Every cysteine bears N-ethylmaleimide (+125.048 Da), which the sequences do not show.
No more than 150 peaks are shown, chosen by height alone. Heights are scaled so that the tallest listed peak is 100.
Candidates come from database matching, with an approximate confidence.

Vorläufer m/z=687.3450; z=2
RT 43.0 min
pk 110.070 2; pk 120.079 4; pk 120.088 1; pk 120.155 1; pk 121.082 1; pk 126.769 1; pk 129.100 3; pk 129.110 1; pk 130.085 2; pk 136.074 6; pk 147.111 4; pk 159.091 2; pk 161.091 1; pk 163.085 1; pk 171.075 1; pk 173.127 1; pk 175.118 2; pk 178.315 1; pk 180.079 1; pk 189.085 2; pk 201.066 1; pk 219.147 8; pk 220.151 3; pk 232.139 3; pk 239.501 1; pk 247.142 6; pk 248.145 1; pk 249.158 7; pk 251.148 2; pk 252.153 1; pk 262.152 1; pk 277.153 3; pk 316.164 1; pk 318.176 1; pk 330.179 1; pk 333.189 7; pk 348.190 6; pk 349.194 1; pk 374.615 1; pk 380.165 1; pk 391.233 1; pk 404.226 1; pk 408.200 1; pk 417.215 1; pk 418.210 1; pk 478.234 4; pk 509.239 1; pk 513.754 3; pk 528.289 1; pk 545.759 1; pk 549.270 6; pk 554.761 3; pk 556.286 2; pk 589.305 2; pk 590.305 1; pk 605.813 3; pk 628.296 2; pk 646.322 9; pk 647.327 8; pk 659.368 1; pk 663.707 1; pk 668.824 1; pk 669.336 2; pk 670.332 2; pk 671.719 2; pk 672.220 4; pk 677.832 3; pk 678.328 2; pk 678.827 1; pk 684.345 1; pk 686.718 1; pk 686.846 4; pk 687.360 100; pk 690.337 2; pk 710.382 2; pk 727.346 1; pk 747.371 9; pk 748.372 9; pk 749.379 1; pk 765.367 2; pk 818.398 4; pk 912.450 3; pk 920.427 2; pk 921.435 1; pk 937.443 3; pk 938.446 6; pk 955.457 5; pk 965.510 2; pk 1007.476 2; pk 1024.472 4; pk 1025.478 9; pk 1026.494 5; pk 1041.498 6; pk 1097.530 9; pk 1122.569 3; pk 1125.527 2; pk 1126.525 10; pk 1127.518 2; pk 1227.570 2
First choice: YLAAHQIDEWK
Conf.: almost certain
Modified residues: none; Elemental formula: C64H92N16O18; Monoisotopic mass: 1372.6776 Da; Mass error: -1.5 ppm; Bond coverage: 9 of 10; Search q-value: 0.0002; Neutral mass: 1372.675 Da; Order not fixed by the main ion series: I7-D8
Peak labels:
110.070,imm. H
129.100,y(1)-H2O
130.085,y(1)-NH3
136.074,imm. Y
147.111,y(1)
159.091,imm. W
249.158,a(2)
277.153,b(2)
316.164,y(2)-NH3
330.179,b(3)-H2O
333.189,y(2)
348.190,b(3)
349.194,b(3) M+1
478.234,y(7)²⁺
513.754,y(8)²⁺
528.289,a(5)
549.270,y(9)²⁺
556.286,b(5)
605.813,y(10)²⁺
684.345,b(6)
690.337,y(5)
818.398,y(6)
912.450,b(8)
937.443,y(7)-H2O
938.446,y(7)-NH3
955.457,y(7)
1024.472,b(9)-NH3
1026.494,y(8)
1041.498,b(9)
1097.530,y(9)
1227.570,b(10)

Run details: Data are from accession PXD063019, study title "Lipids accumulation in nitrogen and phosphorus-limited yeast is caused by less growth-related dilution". Species listed for the study: Yarrowia lipolytica and Rhodotorula toruloides. Experimental condition: strain: IFO0880; material: cells; method: label-free data-dependent acquisition, Orbitrap Fusion Lumos. Digestion was done with trypsin. Precursors were fragmented using HCD.